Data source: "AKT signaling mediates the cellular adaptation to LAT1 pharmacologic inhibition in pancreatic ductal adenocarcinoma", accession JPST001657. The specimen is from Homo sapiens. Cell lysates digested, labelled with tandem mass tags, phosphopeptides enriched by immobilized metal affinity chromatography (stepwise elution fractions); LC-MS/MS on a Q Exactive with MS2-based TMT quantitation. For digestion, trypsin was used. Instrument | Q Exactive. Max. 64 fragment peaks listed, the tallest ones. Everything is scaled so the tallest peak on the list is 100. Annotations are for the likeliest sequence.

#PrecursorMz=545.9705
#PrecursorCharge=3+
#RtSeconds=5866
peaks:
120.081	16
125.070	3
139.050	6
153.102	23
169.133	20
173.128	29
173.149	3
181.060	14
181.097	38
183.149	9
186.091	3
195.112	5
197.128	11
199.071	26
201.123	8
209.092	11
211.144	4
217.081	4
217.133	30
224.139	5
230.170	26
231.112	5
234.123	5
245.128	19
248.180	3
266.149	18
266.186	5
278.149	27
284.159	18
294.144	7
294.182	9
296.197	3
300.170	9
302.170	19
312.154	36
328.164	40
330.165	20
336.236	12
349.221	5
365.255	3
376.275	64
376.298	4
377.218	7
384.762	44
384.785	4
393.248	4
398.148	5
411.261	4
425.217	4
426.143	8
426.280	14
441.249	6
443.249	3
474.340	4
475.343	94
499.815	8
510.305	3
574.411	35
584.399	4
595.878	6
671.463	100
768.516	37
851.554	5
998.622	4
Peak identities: y1 at 376.275 | y2 at 475.343 | y3 at 574.411 | y4 at 671.463 | y4++ at 336.236 | y5 at 768.516 | y5++ at 384.762 | b2 at 217.081 | b3 at 330.165 | b4 at 443.249 | y6-H3PO4 at 851.554 | y6-H3PO4++ at 426.280 | y7-H3PO4 at 998.622 | y7-H3PO4++ at 499.815 | b2-H2O at 199.071 | b3-H2O at 312.154 | a3 at 302.170 | PV-CO internal at 169.133 | SI-CO internal at 173.128 | LP-CO internal at 183.149 | PP internal at 195.112 | PV internal at 197.128 | SI internal at 201.123 | LP internal at 211.144 | PF-CO internal at 217.133 | PF internal at 245.128 | PPV internal at 294.182 | PVV internal at 296.197 | PPVV internal at 393.248 | SILP internal at 411.261 | PFT[+79.9663] internal at 426.143 | F immonium at 120.081 | cleaved tag at 230.170
What it could be: {"[+42.0106]-SSILPFT[+79.9663]PPVVK[+229.1629]": "99%"}
Mods: acetylation on the N-terminus, phosphorylation on T7 and a TMT 6/10/11-plex tag on K12 | Chemical formula: C72[13C]4H124N14[15N]O22P | Theoretical neutral mass: 1634.8888 Da | Intensity explained: 71% | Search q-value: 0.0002 | Protein match: Mothers against decapentaplegic homolog 2 (SMAD2, Q15796) | Protein positions: 2-13 | Taxon: Homo sapiens | Neutral mass: 1634.890 Da